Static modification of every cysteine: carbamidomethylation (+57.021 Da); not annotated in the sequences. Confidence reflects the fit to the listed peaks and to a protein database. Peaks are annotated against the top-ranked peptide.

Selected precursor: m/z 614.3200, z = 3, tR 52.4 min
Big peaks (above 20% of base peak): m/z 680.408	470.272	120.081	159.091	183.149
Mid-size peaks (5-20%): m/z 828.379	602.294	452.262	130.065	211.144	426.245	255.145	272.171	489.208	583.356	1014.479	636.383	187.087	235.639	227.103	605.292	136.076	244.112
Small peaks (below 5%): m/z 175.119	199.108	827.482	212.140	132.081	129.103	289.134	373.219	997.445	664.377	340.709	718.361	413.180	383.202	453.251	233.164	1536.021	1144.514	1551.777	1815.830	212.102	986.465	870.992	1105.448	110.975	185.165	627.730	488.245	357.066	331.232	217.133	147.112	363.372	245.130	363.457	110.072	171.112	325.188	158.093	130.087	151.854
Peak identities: 680.408 y6; 470.272 y4; 120.081 immonium F; 159.091 immonium W; 183.149 a2; 828.379 b7; 602.294 b5; 452.262 y4-H2O; 211.144 b2; 255.145 y2-NH3; 272.171 y2; 489.208 int. PNYN; 583.356 y5; 235.639 y4(2+); 227.103 int. PE; 136.076 immonium Y; 175.119 y1; 199.108 int. PT; 827.482 y7; 373.219 y3; 997.445 b8-NH3; 340.709 y6(2+); 413.180 int. PEW; 453.251 y4-NH3; 1144.514 b9-NH3; 1551.777 b13-H2O; 212.102 int. PN; 488.245 b4; 217.133 int. FP-CO; 245.130 int. FP; 171.112 int. PT-CO; 325.188 b3; 158.093 y1-NH3
Top candidate: LPNYNPEWFPLPTPR, probability 0.99
Mods: none | Calculated mass: 1839.9308 Da | Bond coverage: 12 of 14 | Source protein: Cyclin-dependent kinase 15 (CDK15, Q96Q40)

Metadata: Source species: Homo sapiens. The digesting enzyme was trypsin. Fragmentation was carried out by HCD.